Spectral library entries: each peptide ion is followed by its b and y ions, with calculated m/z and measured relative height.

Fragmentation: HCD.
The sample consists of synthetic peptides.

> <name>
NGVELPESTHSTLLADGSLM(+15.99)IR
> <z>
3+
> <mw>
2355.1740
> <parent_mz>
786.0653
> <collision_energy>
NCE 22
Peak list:
1093.062 | 407 <y20^2+>
1043.528 | 6074 <y19^2+>
991.524 | 273 <y9>
979.007 | 2379 <y18^2+>
922.465 | 10000 <y17^2+>
878.440 | 1017 <y8>
873.938 | 234 <y16^2+>
832.910 | 399 <b16^2+>
807.403 | 656 <y7>
739.878 | 301 <b14^2+>
692.376 | 930 <y6>
683.336 | 378 <b13^2+>
626.794 | 319 <b12^2+>
548.323 | 212 <y4>
513.267 | 668 <b5>
435.238 | 272 <y3>
400.183 | 707 <b4>
288.203 | 285 <y2>
271.140 | 1774 <b3>
172.072 | 446 <b2>
//

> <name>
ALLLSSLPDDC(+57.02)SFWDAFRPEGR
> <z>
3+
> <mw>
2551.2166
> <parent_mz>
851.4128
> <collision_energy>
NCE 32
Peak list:
1185.582 | 458 <b11>
1184.555 | 893 <y20^2+>
1128.013 | 1516 <y19^2+>
1071.471 | 5093 <y18^2+>
1027.955 | 2460 <y17^2+>
984.439 | 1364 <y16^2+>
927.897 | 10000 <y15^2+>
879.370 | 409 <y14^2+>
832.442 | 2089 <y7>
821.857 | 4026 <y13^2+>
764.344 | 3340 <y12^2+>
684.328 | 389 <y11^2+>
585.361 | 407 <b6>
458.236 | 1193 <y4>
416.725 | 743 <y7^2+>
411.297 | 315 <b4>
298.213 | 3220 <b3>
232.140 | 1350 <y2>
185.128 | 3633 <b2>
175.119 | 514 <y1>
//

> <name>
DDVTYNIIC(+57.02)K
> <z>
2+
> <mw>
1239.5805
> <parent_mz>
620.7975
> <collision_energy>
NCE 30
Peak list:
1010.534 | 1337 <y8>
911.466 | 10000 <y7>
821.368 | 402 <b7>
810.418 | 5737 <y6>
708.284 | 145 <b6>
647.354 | 3108 <y5>
533.312 | 1122 <y4>
456.236 | 142 <y7^2+>
431.177 | 1497 <b4>
420.228 | 2974 <y3>
405.713 | 151 <y6^2+>
330.130 | 2028 <b3>
307.143 | 4673 <y2>
231.061 | 4429 <b2>
147.113 | 1492 <y1>
//

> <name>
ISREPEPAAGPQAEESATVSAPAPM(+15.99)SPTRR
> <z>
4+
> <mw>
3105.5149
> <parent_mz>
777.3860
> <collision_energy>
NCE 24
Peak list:
1433.702 | 39 <b14>
1304.659 | 142 <b13>
1233.622 | 176 <b12>
1198.087 | 204 <y24^2+>
1149.561 | 215 <y23^2+>
1114.042 | 1018 <y22^2+>
1078.524 | 2124 <y21^2+>
1050.013 | 2365 <y20^2+>
1040.003 | 54 <b21^2+>
1008.511 | 3870 <b10>
1004.485 | 143 <b20^2+>
1001.487 | 892 <y19^2+>
998.484 | 136 <y29^3+>
969.474 | 113 <y28^3+>
960.969 | 188 <b19^2+>
951.489 | 3713 <b9>
937.457 | 3921 <y18^2+>
911.434 | 323 <b18^2+>
901.939 | 4534 <y17^2+>
880.452 | 2012 <b8>
874.426 | 56 <y26^3+>
860.910 | 500 <b17^2+>
837.417 | 3718 <y16^2+>
825.392 | 585 <b16^2+>
809.415 | 54 <b7>
799.061 | 2974 <y24^3+>
781.876 | 1213 <b15^2+>
772.896 | 5195 <y15^2+>
766.710 | 25 <y23^3+>
743.031 | 1425 <y22^3+>
729.380 | 2139 <y14^2+>
719.352 | 4312 <y21^3+>
717.355 | 1482 <b14^2+>
712.362 | 3669 <b6>
700.344 | 10000 <y20^3+>
693.862 | 3745 <y13^2+>
667.993 | 128 <y19^3+>
652.833 | 2751 <b13^2+>
643.338 | 1624 <y12^2+>
625.307 | 54 <y18^3+>
617.315 | 1793 <b12^2+>
601.628 | 37 <y17^3+>
593.803 | 2827 <y11^2+>
583.320 | 84 <b5>
553.285 | 379 <b11^2+>
550.287 | 668 <y10^2+>
514.769 | 742 <y9^2+>
504.759 | 2307 <b10^2+>
486.267 | 401 <b4>
476.248 | 1757 <b9^2+>
466.243 | 54 <y8^2+>
440.730 | 1388 <b8^2+>
430.724 | 147 <y7^2+>
405.211 | 1099 <b7^2+>
357.224 | 168 <b3>
356.685 | 370 <b6^2+>
308.680 | 24 <y5^2+>
292.164 | 47 <b5^2+>
201.123 | 78 <b2>
175.119 | 82 <y1>
//

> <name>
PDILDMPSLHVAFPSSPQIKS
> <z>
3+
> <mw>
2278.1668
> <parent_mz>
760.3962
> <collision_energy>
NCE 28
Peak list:
1594.859 | 233 <y15>
1497.806 | 130 <y14>
1436.724 | 470 <b13>
1410.774 | 86 <y13>
1297.690 | 823 <y12>
1289.656 | 219 <b12>
1218.619 | 170 <b11>
1160.631 | 1453 <y11>
1119.550 | 371 <b10>
1091.564 | 1282 <y20^2+>
1061.563 | 3577 <y10>
1034.051 | 1555 <y19^2+>
1023.522 | 393 <b19^2+>
990.525 | 2075 <y9>
982.491 | 712 <b9>
977.509 | 2947 <y18^2+>
966.980 | 389 <b18^2+>
920.967 | 3115 <y17^2+>
869.407 | 235 <b8>
863.453 | 2482 <y16^2+>
854.424 | 387 <b16^2+>
843.457 | 5640 <y8>
797.933 | 2839 <y15^2+>
782.375 | 161 <b7>
767.392 | 161 <b14^2+>
749.407 | 93 <y14^2+>
746.404 | 464 <y7>
718.866 | 651 <b13^2+>
685.323 | 819 <b6>
659.372 | 331 <y6>
649.349 | 613 <y12^2+>
645.332 | 1968 <b12^2+>
609.813 | 1421 <b11^2+>
572.340 | 1879 <y5>
560.279 | 3633 <b10^2+>
554.282 | 2249 <b5>
495.766 | 111 <y9^2+>
439.255 | 1210 <b4>
422.232 | 439 <y8^2+>
347.229 | 500 <y3>
326.171 | 6787 <b3>
234.145 | 2175 <y2>
213.087 | 10000 <b2>
//

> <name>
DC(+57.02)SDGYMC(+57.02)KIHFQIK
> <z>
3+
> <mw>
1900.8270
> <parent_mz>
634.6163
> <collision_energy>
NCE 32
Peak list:
1204.633 | 1025 <y9>
1073.592 | 1951 <y8>
913.562 | 1302 <y7>
821.826 | 241 <b13^2+>
813.892 | 10000 <y13^2+>
785.467 | 1918 <y6>
770.376 | 4434 <y12^2+>
712.862 | 6411 <y11^2+>
672.383 | 3552 <y5>
602.820 | 2964 <y9^2+>
537.300 | 1577 <y8^2+>
535.324 | 2922 <y4>
478.124 | 260 <b4>
457.285 | 295 <y7^2+>
393.237 | 218 <y6^2+>
388.255 | 1420 <y3>
363.097 | 650 <b3>
336.695 | 365 <y5^2+>
276.065 | 5576 <b2>
260.197 | 2407 <y2>
147.113 | 2686 <y1>
//

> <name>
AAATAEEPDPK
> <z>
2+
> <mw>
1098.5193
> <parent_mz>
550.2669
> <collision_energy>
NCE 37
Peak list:
1028.490 | 49 <y10>
957.452 | 574 <y9>
886.415 | 1000 <y8>
785.368 | 1620 <y7>
714.330 | 1117 <y6>
585.288 | 540 <y5>
515.246 | 38 <b6>
479.230 | 34 <y9^2+>
456.245 | 2502 <y4>
443.711 | 39 <y8^2+>
386.203 | 88 <b5>
359.193 | 156 <y3>
315.166 | 414 <b4>
244.166 | 10000 <y2>
214.119 | 1102 <b3>
147.113 | 593 <y1>
143.081 | 4023 <b2>
//

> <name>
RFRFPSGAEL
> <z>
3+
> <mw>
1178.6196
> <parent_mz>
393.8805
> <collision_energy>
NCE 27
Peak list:
919.490 | 52 <b8>
848.453 | 68 <b7>
607.346 | 26 <b4>
524.770 | 10000 <b9^2+>
460.248 | 4880 <b8^2+>
424.730 | 1520 <b7^2+>
396.219 | 122 <b6^2+>
352.703 | 19 <b5^2+>
304.177 | 90 <b2>
261.145 | 22 <y2>
230.643 | 54 <b3^2+>
132.102 | 2598 <y1>
//

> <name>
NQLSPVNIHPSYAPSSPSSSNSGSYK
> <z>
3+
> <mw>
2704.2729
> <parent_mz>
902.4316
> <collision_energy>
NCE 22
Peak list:
1839.814 | 59 <y18>
1702.755 | 323 <y17>
1605.703 | 28 <y16>
1518.671 | 30 <y15>
1421.717 | 328 <b13>
1355.607 | 175 <y14>
1350.680 | 49 <b12>
1284.570 | 943 <y13>
1232.093 | 6934 <y24^2+>
1187.517 | 155 <y12>
1175.551 | 8794 <y23^2+>
1132.035 | 8418 <y22^2+>
1100.485 | 236 <y11>
1083.509 | 170 <y21^2+>
1033.974 | 475 <y20^2+>
1013.453 | 1163 <y10>
1003.532 | 215 <b9>
976.953 | 190 <y19^2+>
938.963 | 33 <b18^2+>
920.411 | 581 <y18^2+>
916.401 | 101 <y9>
866.473 | 154 <b8>
851.881 | 610 <y17^2+>
846.921 | 341 <b16^2+>
803.405 | 155 <b15^2+>
759.889 | 97 <b14^2+>
753.389 | 46 <b7>
742.337 | 99 <y7>
711.362 | 745 <b13^2+>
678.307 | 295 <y14^2+>
675.844 | 86 <b12^2+>
655.305 | 65 <y6>
642.789 | 2163 <y13^2+>
639.346 | 139 <b6>
594.312 | 43 <b11^2+>
550.746 | 181 <y11^2+>
541.262 | 70 <y5>
540.278 | 42 <b5>
507.230 | 641 <y10^2+>
502.270 | 77 <b9^2+>
454.230 | 55 <y4>
443.225 | 3826 <b4>
397.208 | 37 <y3>
356.193 | 5103 <b3>
310.176 | 67 <y2>
243.109 | 10000 <b2>
147.113 | 30 <y1>
//

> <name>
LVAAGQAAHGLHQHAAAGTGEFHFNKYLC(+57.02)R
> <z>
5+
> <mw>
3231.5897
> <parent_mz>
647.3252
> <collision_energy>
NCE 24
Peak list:
1000.503 | 174 <y7>
989.971 | 177 <y17^2+>
921.441 | 785 <y16^2+>
898.435 | 636 <y24^3+>
885.923 | 1504 <y15^2+>
874.774 | 427 <b26^3+>
874.756 | 427 <y23^3+>
851.077 | 861 <y22^3+>
850.404 | 669 <y14^2+>
814.886 | 497 <y13^2+>
805.391 | 804 <y21^3+>
786.383 | 455 <y20^3+>
786.375 | 455 <y12^2+>
748.689 | 272 <y19^3+>
735.851 | 357 <y11^2+>
703.002 | 214 <y18^3+>
660.316 | 587 <y17^3+>
642.819 | 2070 <y9^2+>
627.839 | 133 <b13^2+>
569.285 | 332 <y8^2+>
563.809 | 99 <b12^2+>
535.618 | 118 <b17^3+>
500.755 | 133 <y7^2+>
448.234 | 124 <y3>
355.234 | 390 <b4>
284.197 | 1453 <b3>
213.160 | 10000 <b2>
175.119 | 209 <y1>
//

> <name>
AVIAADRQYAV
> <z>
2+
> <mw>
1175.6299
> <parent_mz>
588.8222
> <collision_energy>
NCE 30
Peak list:
1059.558 | 1317 <b10>
1006.532 | 5176 <y9>
988.521 | 2625 <b9>
893.448 | 10000 <y8>
825.458 | 2808 <b8>
822.410 | 6650 <y7>
751.373 | 2384 <y6>
697.399 | 598 <b7>
636.346 | 857 <y5>
530.283 | 98 <b10^2+>
503.769 | 656 <y9^2+>
494.764 | 621 <b9^2+>
447.227 | 75 <y8^2+>
426.271 | 237 <b5>
413.233 | 451 <b8^2+>
355.234 | 1192 <b4>
352.187 | 292 <y3>
284.197 | 3757 <b3>
189.123 | 2253 <y2>
171.113 | 5410 <b2>
118.086 | 1249 <y1>
//

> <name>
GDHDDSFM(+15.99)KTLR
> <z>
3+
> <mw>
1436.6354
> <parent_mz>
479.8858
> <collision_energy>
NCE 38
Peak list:
774.269 | 1200 <b7>
664.381 | 752 <y5>
627.201 | 3223 <b6>
540.168 | 1782 <b5>
517.346 | 7852 <y4>
449.744 | 432 <y7^2+>
425.142 | 1328 <b4>
389.251 | 10000 <y3>
332.694 | 572 <y5^2+>
310.115 | 2129 <b3>
288.203 | 2422 <y2>
259.176 | 477 <y4^2+>
175.119 | 5249 <y1>
173.056 | 549 <b2>
//

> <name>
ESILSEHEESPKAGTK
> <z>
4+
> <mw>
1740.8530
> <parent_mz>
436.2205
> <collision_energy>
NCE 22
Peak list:
706.854 | 192 <y13^2+>
650.312 | 428 <y12^2+>
606.796 | 79 <y11^2+>
542.275 | 263 <y10^2+>
538.277 | 219 <y15^3+>
509.267 | 1050 <y14^3+>
473.746 | 102 <y9^2+>
471.572 | 6226 <y13^3+>
433.877 | 10000 <y12^3+>
409.224 | 107 <y8^2+>
404.867 | 362 <y11^3+>
376.219 | 58 <y4>
361.852 | 238 <y10^3+>
344.703 | 120 <y7^2+>
217.082 | 107 <b2>
147.113 | 83 <y1>
//